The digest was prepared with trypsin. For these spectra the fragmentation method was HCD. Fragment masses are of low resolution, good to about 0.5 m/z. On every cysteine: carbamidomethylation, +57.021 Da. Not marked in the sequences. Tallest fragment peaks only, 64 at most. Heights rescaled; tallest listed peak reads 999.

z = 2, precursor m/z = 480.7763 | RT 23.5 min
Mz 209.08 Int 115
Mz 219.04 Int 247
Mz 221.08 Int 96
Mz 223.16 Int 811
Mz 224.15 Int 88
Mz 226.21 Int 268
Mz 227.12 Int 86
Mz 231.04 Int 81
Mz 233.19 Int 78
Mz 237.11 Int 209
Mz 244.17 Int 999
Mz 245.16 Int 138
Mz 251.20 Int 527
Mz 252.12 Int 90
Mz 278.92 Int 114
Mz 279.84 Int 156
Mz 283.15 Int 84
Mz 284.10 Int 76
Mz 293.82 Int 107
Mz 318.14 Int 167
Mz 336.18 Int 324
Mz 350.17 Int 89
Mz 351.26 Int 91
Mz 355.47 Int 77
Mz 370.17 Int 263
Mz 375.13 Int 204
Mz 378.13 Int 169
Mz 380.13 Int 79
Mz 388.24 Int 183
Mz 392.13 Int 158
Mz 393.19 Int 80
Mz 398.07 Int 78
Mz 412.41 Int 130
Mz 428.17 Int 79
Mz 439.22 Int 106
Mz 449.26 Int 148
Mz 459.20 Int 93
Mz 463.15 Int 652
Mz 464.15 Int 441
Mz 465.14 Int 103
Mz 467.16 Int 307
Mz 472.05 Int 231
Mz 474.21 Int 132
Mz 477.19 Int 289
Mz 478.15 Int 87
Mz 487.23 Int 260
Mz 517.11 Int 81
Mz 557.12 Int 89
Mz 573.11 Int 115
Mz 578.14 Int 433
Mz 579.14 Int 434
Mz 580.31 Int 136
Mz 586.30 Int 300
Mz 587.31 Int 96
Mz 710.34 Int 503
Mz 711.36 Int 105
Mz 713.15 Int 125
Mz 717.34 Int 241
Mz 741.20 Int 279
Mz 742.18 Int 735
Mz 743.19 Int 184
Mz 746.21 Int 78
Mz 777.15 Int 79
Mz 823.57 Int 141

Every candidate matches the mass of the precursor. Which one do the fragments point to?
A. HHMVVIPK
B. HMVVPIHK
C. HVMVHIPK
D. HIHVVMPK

D
Matches among the b and y ions: 4 for A, 5 for B, 6 for C and 14 for D.

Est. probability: 0.99
Labelled peaks: y2 at 244.17 | y3 at 375.13 | y4 at 474.21 | y6 at 710.34 | y7 at 823.57 | y7 2+ at 412.41 | b2 at 251.20 | b3 at 388.24 | b4 at 487.23 | b5 at 586.30 | b6 at 717.34 | b2-H2O at 233.19 | b3-H2O at 370.17 | a2 at 223.16 | b5 isotope at 587.31 | y6 isotope at 711.36